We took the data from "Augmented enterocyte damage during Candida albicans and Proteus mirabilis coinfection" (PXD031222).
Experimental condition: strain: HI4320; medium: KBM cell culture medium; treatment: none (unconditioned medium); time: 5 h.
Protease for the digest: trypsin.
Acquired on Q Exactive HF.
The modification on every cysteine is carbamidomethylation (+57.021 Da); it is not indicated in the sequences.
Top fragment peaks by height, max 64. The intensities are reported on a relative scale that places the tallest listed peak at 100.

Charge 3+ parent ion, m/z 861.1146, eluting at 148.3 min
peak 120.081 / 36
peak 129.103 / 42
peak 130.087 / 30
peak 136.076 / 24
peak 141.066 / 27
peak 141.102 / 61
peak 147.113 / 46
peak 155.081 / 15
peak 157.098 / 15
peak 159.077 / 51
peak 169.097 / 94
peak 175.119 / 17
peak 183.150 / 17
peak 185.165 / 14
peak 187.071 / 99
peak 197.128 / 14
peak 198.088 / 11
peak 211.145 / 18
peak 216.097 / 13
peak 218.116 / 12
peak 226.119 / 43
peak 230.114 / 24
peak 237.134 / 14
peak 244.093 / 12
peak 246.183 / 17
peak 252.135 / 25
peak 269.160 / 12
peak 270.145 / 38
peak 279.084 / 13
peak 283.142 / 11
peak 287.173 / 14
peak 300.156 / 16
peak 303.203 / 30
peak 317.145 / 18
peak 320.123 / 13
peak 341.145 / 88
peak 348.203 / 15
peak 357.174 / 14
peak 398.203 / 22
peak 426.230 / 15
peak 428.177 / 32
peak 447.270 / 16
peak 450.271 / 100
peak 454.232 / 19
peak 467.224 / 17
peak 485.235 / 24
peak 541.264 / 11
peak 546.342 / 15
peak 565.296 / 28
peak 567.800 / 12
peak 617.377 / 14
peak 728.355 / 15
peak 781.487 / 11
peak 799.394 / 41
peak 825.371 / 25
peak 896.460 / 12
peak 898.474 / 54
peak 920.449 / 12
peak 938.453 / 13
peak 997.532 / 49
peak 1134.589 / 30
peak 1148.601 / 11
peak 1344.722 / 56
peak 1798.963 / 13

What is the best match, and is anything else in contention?
GELPATQSPQDLPLHVVAYDFGVK, probability 99%

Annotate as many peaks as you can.
147.113 y(1), 246.183 y(2), 303.203 y(3), 450.271 y(4), 565.296 y(5), 728.355 y(6), 799.394 y(7), 898.474 y(8), 997.532 y(9), 1134.589 y(10), 567.800 y(10)^2, 1344.722 y(12), 187.071 b(2), 300.156 b(3), 129.103 y(1)-H2O, 130.087 y(1)-NH3, 159.077 a(2), 141.102 int. PA-CO, 157.098 int. GV, 169.097 int. PA, 183.150 int. LP-CO, 198.088 int. QS-H2O, 211.145 int. LP, 216.097 int. QS, 226.119 int. PQ, 230.114 int. TQ, 237.134 int. HV, 244.093 int. QD, 252.135 int. PAT-H2O, 270.145 int. PAT, 317.145 int. TQS, 320.123 int. DFG, 341.145 int. PQD, 348.203 int. PLH, 357.174 int. QDL, 398.203 int. PATQ, 428.177 int. SPQD, 447.270 int. PLHV, 454.232 int. PQDL, 485.235 int. PATQS, 546.342 int. PLHVV, 617.377 int. PLHVVA, 120.081 Imm-F, 136.076 Imm-Y

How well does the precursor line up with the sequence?
Calculated m/z: 861.1147; error: -0.2 ppm.

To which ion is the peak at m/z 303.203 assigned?
The signal at m/z 303.203 is annotated y(3): the last 3 residues (GVK), charge 1+.

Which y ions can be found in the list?
y1, y2, y3, y4, y5, y6, y7, y8, y9, y10 and y12.